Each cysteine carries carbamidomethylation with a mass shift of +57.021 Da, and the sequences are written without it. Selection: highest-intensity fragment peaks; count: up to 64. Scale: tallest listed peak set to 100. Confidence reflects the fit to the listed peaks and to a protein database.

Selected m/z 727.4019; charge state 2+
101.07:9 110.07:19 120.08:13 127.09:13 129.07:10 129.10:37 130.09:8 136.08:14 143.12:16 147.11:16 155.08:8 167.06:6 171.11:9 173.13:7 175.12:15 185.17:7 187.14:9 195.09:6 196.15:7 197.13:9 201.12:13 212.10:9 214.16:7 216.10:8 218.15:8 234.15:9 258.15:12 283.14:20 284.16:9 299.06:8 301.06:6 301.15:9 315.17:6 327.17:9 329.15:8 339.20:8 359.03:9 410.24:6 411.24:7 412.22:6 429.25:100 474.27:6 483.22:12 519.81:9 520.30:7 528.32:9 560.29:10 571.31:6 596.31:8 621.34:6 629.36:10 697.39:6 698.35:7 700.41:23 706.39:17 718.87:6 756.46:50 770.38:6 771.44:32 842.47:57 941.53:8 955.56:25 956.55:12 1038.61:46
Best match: VTTNPGQPLQAISK
Assignment confidence: 90%
Competing matches: none in contention
Modifications: none
Bonds covered: 6 of 13
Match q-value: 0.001
Order not shown by the fragments: V1-T2, T3-N4, G6-Q7, P8-I12
Identified fragments:
101.07 9 Q immonium
110.07 19 none
120.08 13 none
127.09 13 none
129.07 10 none
129.10 37 y1-H2O
130.09 8 y1-NH3
136.08 14 none
143.12 16 none
147.11 16 y1
155.08 8 none
167.06 6 none
171.11 9 none
173.13 7 a2
175.12 15 none
185.17 7 none
187.14 9 none
195.09 6 none
196.15 7 none
197.13 9 none
201.12 13 b2
212.10 9 none
214.16 7 none
216.10 8 none
218.15 8 none
234.15 9 y2
258.15 12 none
283.14 20 internal PGQ
284.16 9 b3-H2O
299.06 8 none
301.06 6 none
301.15 9 none
315.17 6 none
327.17 9 none
329.15 8 none
339.20 8 internal QPL
359.03 9 none
410.24 6 internal PLQA
411.24 7 none
412.22 6 none
429.25 100 none
474.27 6 none
483.22 12 none
519.81 9 y10++
520.30 7 none
528.32 9 y5-H2O
560.29 10 none
571.31 6 none
596.31 8 none
621.34 6 internal PGQPLQ
629.36 10 none
697.39 6 none
698.35 7 b7
700.41 23 none
706.39 17 none
718.87 6 none
756.46 50 y7
770.38 6 none
771.44 32 none
842.47 57 none
941.53 8 y9
955.56 25 none
956.55 12 none
1038.61 46 y10

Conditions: Sample from Enterobacter cloacae. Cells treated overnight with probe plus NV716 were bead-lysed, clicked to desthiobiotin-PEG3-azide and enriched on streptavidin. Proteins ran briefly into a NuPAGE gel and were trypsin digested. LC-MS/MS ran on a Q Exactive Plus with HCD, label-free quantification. The digesting enzyme was trypsin. Instrument = Q Exactive Plus. Charge deconvolution was applied to those fragments whose charge was readable.